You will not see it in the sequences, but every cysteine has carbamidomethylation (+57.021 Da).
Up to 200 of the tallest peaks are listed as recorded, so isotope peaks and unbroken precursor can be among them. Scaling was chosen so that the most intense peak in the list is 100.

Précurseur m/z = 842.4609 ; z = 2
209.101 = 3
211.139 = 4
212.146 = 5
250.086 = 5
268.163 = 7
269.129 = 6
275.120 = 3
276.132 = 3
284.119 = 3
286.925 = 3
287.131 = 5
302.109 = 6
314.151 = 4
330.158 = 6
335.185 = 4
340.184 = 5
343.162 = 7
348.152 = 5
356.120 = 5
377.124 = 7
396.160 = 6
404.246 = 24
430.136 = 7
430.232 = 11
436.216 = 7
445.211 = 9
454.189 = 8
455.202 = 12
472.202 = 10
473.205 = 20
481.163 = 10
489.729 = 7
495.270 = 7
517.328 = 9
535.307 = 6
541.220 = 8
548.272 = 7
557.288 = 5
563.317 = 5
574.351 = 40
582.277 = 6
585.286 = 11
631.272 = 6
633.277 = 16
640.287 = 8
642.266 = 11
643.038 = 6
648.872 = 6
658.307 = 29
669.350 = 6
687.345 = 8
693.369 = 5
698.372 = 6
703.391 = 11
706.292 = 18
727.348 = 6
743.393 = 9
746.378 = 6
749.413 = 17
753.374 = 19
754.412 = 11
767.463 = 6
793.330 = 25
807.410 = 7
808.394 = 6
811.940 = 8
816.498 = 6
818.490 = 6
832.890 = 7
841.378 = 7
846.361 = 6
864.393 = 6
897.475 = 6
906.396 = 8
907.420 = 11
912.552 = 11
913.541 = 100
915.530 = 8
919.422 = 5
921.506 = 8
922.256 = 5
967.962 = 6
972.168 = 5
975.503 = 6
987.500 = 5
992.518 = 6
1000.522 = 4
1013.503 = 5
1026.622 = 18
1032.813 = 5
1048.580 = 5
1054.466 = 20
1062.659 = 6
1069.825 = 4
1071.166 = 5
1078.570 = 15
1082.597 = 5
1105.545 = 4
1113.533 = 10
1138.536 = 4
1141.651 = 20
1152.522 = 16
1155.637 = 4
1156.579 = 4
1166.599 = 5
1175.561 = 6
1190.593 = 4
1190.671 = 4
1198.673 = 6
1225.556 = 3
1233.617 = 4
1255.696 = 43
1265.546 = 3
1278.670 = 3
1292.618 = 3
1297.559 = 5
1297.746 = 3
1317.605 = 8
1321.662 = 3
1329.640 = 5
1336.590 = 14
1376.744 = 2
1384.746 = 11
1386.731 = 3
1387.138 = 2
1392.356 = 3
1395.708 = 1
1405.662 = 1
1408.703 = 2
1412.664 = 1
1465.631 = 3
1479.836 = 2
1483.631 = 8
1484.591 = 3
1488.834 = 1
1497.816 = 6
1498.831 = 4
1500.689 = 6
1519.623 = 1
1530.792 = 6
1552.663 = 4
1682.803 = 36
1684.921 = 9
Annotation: 404.246 y(4) | 517.328 y(5) +L | 574.351 y(6) +G | 703.391 y(7) +Q(deam) | 816.498 y(8) +L | 913.541 y(9) +P | 1026.622 y(10) +I | 1141.651 y(11) +D | 1198.673 y(12) +G | 1255.696 y(13) +G | 1384.746 y(14) +E | 1497.816 y(15) +L | 749.413 y(15) 2+ | 658.307 b(7) | 1479.836 y(15)-H2O | 640.287 b(7)-H2O | 753.374 b(8)-H2O | 343.162 GGDI internal | 1498.831 y(15) 13C
Likeliest peptide: SVLEGGDIPLQ(deam)GLSGLK
Confidence: near certain
Runners-up: n/a
Mods: deamidation on Q11; Monoisotopic mass: 1682.9091 Da; Intensity explained: 31%; Cleavages seen: 12 of 16; Source protein: Sorbin and SH3 domain-containing protein 1 (SORBS1, Q9BX66); Protein positions: 684-700; Species: Homo sapiens; Stretches of unproven order: S1-V2, S14-K17

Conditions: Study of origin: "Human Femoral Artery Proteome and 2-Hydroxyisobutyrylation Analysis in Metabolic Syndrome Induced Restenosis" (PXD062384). The sample was sourced from Homo sapiens. Digestion of the proteins employed trypsin. Data acquired on timsTOF Pro. Fragment m/z values are singly charged equivalents where a charge could be assigned, and as recorded otherwise.